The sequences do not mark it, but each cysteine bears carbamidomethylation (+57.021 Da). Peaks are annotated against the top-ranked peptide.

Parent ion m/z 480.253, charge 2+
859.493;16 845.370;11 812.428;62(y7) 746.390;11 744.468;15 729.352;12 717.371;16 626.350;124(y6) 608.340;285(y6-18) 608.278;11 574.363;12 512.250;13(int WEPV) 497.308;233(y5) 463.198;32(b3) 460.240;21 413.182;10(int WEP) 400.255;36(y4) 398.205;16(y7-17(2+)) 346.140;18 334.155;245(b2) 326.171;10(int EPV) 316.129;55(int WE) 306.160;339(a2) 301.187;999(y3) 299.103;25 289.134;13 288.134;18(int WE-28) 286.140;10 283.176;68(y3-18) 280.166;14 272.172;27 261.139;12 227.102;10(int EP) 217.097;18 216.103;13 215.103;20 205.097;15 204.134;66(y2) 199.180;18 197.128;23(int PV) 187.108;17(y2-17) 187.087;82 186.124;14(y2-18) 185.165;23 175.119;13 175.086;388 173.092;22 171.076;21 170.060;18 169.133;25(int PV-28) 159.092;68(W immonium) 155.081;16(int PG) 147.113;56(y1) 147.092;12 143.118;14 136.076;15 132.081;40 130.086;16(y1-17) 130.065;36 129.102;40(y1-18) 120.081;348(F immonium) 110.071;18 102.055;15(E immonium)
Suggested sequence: FWEPVPGK, 99%
Calculated monoisotopic mass: 958.4913 Da
Matched intensity: 76%
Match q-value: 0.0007
From protein: Collagen alpha-1(XII) chain (COL12A1, Q99715)
Location: 1585-1592
Organism: Homo sapiens
Specificity: one end was not made by the enzyme
Stretches of unproven order: none

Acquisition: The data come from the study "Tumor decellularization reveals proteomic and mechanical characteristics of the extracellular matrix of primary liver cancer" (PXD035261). Organism(s): Homo sapiens. Digestion enzyme: trypsin. Peptides were fragmented with HCD and the spectra were recorded on Orbitrap Fusion Lumos.